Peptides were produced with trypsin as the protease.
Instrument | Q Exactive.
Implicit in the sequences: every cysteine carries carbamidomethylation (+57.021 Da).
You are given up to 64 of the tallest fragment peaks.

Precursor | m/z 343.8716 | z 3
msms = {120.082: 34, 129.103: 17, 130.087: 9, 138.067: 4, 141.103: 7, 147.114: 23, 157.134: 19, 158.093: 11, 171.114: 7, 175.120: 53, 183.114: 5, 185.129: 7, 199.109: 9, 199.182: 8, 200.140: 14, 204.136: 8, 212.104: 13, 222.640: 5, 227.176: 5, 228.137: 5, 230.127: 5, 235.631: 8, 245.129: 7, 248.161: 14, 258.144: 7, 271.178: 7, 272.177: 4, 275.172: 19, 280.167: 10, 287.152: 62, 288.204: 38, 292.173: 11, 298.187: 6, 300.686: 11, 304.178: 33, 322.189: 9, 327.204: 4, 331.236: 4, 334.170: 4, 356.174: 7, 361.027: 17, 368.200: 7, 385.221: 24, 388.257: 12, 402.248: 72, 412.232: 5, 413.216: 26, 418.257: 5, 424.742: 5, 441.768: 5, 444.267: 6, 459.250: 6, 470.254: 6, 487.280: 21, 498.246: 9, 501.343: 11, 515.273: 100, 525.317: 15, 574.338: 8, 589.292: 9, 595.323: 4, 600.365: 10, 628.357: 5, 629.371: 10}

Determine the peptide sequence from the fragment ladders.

The neutral mass calculated from the precursor m/z 343.8716 and charge 3+ is 1028.593 Da.

Reading from the C-terminal end, the y series starts at water plus a proton (19.018):
y1 175.120: +156.102 = R
y2 288.204: +113.084 = L/I
y3 402.248: +114.044 = N
y5 629.371: +227.123 = a gap that could be A + R, or L/I + N, or Q + V
Beyond the last y ion, up to the whole peptide (MH+): 400.23 = a stretch that the mass alone does not identify

b series from the N-terminal end, starting value H+ (1.007):
b2 304.178: +303.171 = a gap that could be F + R
b4 515.273: +211.095 = a gap that could be N + P
b5 628.357: +113.084 = L/I
Gap from the last b ion to MH+ - H2O: 383.23 = a stretch that the mass alone does not identify

Joining the ladders at b 304.178 and y 629.371: 97.06 = P
Joining the ladders at b 515.273 and y 629.371: 114.04 = N

Combined: (303.171 Da)PNLNLR. These steps give only the mass of each gap. L stands for leucine or isoleucine, which have the same mass.

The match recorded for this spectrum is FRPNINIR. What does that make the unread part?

Gap 303.171 -> FR (303.170)
The whole peptide comes to 1028.588 Da, against 1028.593 measured.

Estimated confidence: 99%
Peaks accounted for: 120.082: immonium F; 158.093: y(1)-NH3; 175.120: y(1); 200.140: int. NI-CO; 212.104: int. PN; 228.137: int. NI; 258.144: b(4)^2; 271.178: y(2)-NH3; 287.152: b(2)-NH3; 288.204: y(2); 304.178: b(2); 385.221: y(3)-NH3; 402.248: y(3); 441.768: y(7)^2; 487.280: a(4); 498.246: b(4)-NH3; 515.273: b(4); 600.365: a(5); 628.357: b(5); 629.371: y(5)